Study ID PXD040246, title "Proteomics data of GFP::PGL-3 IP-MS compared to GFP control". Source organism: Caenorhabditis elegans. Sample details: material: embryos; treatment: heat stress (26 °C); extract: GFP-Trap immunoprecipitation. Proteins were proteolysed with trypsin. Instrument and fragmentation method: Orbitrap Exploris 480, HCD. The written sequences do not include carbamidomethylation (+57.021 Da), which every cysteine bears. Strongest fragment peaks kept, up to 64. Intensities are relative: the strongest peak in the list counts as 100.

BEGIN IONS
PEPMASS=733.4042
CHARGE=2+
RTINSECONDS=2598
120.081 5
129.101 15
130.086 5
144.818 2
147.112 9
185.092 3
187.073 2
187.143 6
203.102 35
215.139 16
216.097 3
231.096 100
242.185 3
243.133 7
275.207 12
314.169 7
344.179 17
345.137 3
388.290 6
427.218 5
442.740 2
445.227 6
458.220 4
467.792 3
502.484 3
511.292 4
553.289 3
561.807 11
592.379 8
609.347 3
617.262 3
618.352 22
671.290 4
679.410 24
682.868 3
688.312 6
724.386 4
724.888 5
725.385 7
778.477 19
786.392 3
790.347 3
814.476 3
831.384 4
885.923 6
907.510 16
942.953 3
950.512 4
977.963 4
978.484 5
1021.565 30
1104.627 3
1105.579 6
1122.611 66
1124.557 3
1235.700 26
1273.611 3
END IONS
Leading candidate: TEITNEVSGFIKK 0.90
Modifications: none; Formula: C65H108N16O22; Matched intensity: 86%; Precursor neutral mass: 1464.794 Da; Peptide ends: one end was not made by the enzyme
Peak labels:
m/z 147.112: y1
m/z 275.207: y2
m/z 388.290: y3
m/z 592.379: y5
m/z 679.410: y6
m/z 778.477: y7
m/z 1021.565: y9
m/z 511.292: y9++
m/z 1122.611: y10
m/z 561.807: y10++
m/z 1235.700: y11
m/z 618.352: y11++
m/z 682.868: y12++
m/z 231.096: b2
m/z 344.179: b3
m/z 445.227: b4
m/z 688.312: b6
m/z 129.101: y1-H2O
m/z 130.086: y1-NH3
m/z 1105.579: y10-NH3
m/z 553.289: y10-NH3++
m/z 609.347: y11-H2O++
m/z 427.218: b4-H2O
m/z 671.290: b6-NH3
m/z 203.102: a2
m/z 724.386: p-H2O++
m/z 724.888: p-NH3++
m/z 187.143: int IT-CO
m/z 215.139: int IT
m/z 216.097: int TN
m/z 242.185: int IK
m/z 243.133: int EI
m/z 345.137: int TNE
m/z 458.220: int EITN
m/z 120.081: imm(F)
m/z 725.385: p-NH3++ iso1